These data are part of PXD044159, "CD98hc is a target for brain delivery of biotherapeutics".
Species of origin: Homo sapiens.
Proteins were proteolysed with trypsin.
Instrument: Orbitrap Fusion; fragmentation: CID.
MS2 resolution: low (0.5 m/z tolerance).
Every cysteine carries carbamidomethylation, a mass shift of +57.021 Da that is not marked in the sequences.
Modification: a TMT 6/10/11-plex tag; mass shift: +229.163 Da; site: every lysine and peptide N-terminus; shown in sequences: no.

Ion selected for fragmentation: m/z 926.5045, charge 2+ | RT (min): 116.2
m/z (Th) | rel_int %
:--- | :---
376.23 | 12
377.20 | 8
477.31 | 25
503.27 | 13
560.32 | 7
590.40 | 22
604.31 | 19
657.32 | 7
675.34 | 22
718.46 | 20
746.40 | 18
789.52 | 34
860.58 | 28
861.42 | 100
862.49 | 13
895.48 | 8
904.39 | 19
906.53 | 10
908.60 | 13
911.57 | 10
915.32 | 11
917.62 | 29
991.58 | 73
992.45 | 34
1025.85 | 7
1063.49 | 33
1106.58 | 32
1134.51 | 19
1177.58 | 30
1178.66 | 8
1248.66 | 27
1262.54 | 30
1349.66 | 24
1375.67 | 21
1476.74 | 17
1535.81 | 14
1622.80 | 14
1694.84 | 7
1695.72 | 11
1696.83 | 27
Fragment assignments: y1 +K (376.23), y2 +T (477.31), y3 +I (590.40), y4 +Q (718.46), y5 +A (789.52), y6 +A (860.58), y7 +M (991.58), y8 +D (1106.58), y9 +A (1177.58), y10 +A (1248.66), y11 +T (1349.66), y12 +W (1535.81), b2 +SW (503.27), b3 +T (604.31), b4 +A (675.34), b5 +A (746.40), b6 +D (861.42), b8 +MA (1063.49), b9 +A (1134.51), b10 +Q (1262.54), b11 +I (1375.67), b12 +T (1476.74), b4-H2O (657.32), precursor-H2O 2+ (917.62), b6 isotope (862.49), y9 isotope (1178.66)
Likeliest peptide: SWTAADMAAQITK
ID confidence: 0.99
Chemical formula: C76[13C]8H136N18[15N]2O24S | Calculated mass: 1850.9966 Da | Precursor mass error: -1.2 ppm | Share of listed intensity explained: 79% | Bond coverage: 12 of 12 | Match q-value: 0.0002 | Order not fixed by the main ion series: none